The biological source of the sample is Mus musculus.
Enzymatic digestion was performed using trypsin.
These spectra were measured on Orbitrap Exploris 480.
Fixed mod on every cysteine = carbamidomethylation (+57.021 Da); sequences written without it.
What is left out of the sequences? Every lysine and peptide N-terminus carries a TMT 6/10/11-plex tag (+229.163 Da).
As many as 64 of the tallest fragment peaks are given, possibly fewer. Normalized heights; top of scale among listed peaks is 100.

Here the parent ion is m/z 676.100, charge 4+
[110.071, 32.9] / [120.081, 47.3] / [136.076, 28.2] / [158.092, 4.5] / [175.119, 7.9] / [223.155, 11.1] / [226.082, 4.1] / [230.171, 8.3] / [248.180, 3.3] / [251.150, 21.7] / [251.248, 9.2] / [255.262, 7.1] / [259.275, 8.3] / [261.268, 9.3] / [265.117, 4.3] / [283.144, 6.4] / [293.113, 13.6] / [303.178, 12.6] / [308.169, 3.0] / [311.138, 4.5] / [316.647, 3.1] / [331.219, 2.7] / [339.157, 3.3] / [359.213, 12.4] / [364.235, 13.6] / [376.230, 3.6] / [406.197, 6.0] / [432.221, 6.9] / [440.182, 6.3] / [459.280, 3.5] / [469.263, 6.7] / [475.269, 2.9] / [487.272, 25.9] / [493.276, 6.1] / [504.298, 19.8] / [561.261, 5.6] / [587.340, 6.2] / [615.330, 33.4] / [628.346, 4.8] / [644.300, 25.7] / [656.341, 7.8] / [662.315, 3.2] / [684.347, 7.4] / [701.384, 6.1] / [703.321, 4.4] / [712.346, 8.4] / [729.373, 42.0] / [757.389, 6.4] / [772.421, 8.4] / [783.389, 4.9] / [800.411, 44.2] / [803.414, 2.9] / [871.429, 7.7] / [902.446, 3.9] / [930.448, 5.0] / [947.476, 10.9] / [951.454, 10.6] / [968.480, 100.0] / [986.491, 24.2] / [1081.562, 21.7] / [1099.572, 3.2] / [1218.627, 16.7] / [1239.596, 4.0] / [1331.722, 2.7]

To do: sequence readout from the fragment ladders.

Converting the precursor at m/z 676.100 (4+) to neutral mass gives 2700.371 Da.

In the y series, reading runs from the C-terminus and begins at water plus a proton (19.018):
y1 175.119: +156.101 = R
y2 303.178: +128.059 = Q
y3 432.221: +129.043 = E
y4 561.261: +129.040 = E
y5 662.315: +101.054 = T
y(n) 986.491: +324.176 = an open gap
y(n) 1099.572: +113.081 = L/I
Going from the last y ion to the whole peptide (MH+): 1601.81 = an open gap

b ladder (N-terminus first), start = proton (1.007):
b1 359.213: +358.206 = E with the terminal +229.16
b2 487.272: +128.059 = Q
b3 615.330: +128.058 = Q
b4 729.373: +114.043 = N
b5 800.411: +71.038 = A
b6 947.476: +147.065 = F

The complement of y 1099.572 lies 655.34 from b 947.476: an open gap

Together the steps give EQQNAF(655.34 Da)L(324.176 Da)TEEQR, with each open stretch written as its mass. L is written for L/I.

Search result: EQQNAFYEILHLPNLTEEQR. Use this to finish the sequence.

YEILH weighs 655.333, for the gap of 655.34.
PNL weighs 324.180, for the gap of 324.176.
Its calculated mass is 2700.371 Da, and the precursor gives 2700.371.

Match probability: 0.99
Peak identities: Imm-H (110.071), Imm-F (120.081), Imm-Y (136.076), y1-NH3 (158.092), y1 (175.119), internal-LH-CO (223.155), whole tag (230.171), internal-LH (251.150), internal-YE-CO (265.117), internal-FY-CO (283.144), internal-YE (293.113), y2 (303.178), internal-FY (311.138), a1 (331.219), b1 (359.213), internal-ILH (364.235), internal-YEI (406.197), y3 (432.221), internal-FYE (440.182), a2 (459.280), b2-H2O (469.263), b2 (487.272), internal-EILH (493.276), y4 (561.261), a3 (587.340), b3 (615.330), y5-H2O (644.300), y5 (662.315), b4-NH3 (712.346), b4 (729.373), y6-H2O (757.389), b5-NH3 (783.389), b5 (800.411), y7-H2O (871.429), b6-NH3 (930.448), b6 (947.476), y8-H2O (968.480), y8 (986.491), y9-H2O (1081.562), y9 (1099.572), y10-H2O (1218.627)